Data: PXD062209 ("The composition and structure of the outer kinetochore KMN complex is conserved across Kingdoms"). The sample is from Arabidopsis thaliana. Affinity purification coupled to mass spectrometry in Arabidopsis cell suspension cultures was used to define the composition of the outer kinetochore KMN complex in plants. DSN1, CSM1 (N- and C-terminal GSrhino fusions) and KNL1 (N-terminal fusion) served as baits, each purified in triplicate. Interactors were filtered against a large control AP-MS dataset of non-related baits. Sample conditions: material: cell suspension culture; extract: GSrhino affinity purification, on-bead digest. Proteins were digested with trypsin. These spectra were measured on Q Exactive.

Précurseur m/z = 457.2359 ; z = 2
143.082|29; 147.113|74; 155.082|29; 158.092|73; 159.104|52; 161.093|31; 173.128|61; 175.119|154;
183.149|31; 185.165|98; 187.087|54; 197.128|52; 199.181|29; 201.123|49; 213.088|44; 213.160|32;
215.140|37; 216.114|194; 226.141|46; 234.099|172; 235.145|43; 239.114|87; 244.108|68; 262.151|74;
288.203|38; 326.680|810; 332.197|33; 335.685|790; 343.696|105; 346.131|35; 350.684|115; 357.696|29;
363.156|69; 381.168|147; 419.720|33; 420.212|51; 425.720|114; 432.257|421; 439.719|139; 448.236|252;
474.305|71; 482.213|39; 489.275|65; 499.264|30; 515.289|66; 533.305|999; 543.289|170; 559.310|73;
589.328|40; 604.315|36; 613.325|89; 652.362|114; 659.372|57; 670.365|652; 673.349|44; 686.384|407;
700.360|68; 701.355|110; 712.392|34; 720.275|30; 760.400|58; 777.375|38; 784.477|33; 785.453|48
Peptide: GWHTGSLR (prob. 0.99)
PTMs: none; Formula: C40H60N14O11; Calculated mass: 912.4566 Da; Precursor error: +0.7 ppm; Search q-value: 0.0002
Fragment matches: 175.119: y1 | 288.203: y2 | 432.257: y4 | 533.305: y5 | 670.365: y6 | 335.685: y6++ | 244.108: b2 | 381.168: b3 | 482.213: b4 | 158.092: y1-NH3 | 515.289: y5-H2O | 326.680: y6-H2O++ | 419.720: y7-H2O++ | 420.212: y7-NH3++ | 363.156: b3-H2O | 216.114: a2 | 173.128: int. SL-CO | 201.123: int. SL | 239.114: int. HT